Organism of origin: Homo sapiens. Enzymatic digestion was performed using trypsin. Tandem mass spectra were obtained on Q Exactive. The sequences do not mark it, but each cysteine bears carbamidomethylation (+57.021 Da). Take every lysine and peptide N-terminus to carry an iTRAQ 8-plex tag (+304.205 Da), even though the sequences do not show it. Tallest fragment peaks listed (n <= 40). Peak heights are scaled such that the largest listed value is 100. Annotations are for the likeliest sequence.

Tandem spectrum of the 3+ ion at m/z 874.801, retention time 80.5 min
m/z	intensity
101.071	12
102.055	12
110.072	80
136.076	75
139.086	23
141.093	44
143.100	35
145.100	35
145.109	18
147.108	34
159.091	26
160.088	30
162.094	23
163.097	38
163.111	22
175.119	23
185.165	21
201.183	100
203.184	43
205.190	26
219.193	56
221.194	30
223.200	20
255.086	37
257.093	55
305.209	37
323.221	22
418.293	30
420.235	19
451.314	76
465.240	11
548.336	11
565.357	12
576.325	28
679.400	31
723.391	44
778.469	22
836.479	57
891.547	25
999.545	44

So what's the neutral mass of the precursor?
The expression (m/z − 1.00728) × 3 evaluates to 2621.381 Da.

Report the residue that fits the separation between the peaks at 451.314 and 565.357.
Observed difference: 114.043. Matching residue: asparagine (N). Residue mass: 114.043.

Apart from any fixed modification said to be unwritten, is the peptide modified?
No modifications to list.

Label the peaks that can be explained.
ion	m/z
Imm-E	102.055
Imm-Y	136.076
cleaved tag	305.209
b1	420.235
y1	451.314
a3	548.336
y2	565.357
b3	576.325
y3	679.400
b4	723.391
y4	778.469
b5	836.479
y5	891.547
b6	999.545

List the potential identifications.
DGVFLYFEDNAGVIVNNK (prob. 0.99)